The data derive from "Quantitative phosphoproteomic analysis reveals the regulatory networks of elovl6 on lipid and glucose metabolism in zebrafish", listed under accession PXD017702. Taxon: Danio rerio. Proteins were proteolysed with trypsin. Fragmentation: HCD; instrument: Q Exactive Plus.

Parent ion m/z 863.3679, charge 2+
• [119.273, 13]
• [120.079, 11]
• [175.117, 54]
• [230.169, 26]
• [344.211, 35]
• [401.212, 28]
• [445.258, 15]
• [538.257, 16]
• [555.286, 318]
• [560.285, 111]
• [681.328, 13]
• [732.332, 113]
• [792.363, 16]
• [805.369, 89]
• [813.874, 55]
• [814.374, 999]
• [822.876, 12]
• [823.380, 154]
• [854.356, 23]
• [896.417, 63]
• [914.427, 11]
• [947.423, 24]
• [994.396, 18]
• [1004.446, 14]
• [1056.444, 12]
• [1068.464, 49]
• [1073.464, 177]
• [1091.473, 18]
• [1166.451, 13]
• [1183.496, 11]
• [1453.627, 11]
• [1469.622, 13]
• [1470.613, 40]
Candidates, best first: {"(+229.16)-NTDGDSQGS(+79.97)PGPER": "confident, 99%"}
PTMs: a TMT 6/10/11-plex tag on the N-terminus and phosphorylation on S9
Theoretical neutral mass: 1724.7206 Da
Precursor mass error: +0.4 ppm
Intensity explained: 83%
Cleavages seen: 9 of 13
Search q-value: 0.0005
Protein match: Protein unc-93 homolog B1 (unc93b1, F1QYA8)
Fragment ions:
mz,ion
175.117,y1
401.212,y3
555.286,y5
994.396,y9
1166.451,y11
344.211,b1
445.258,b2
560.285,b3
732.332,b5
947.423,b7
1004.446,b8
538.257,y5-NH3
681.328,y7-H3PO4
896.417,y9-H3PO4
1068.464,y11-H3PO4
1183.496,y12-H3PO4
1073.464,b9-H3PO4
1453.627,b13-H3PO4
814.374,precursor-H3PO4²⁺
854.356,precursor-H2O²⁺
230.169,tag ion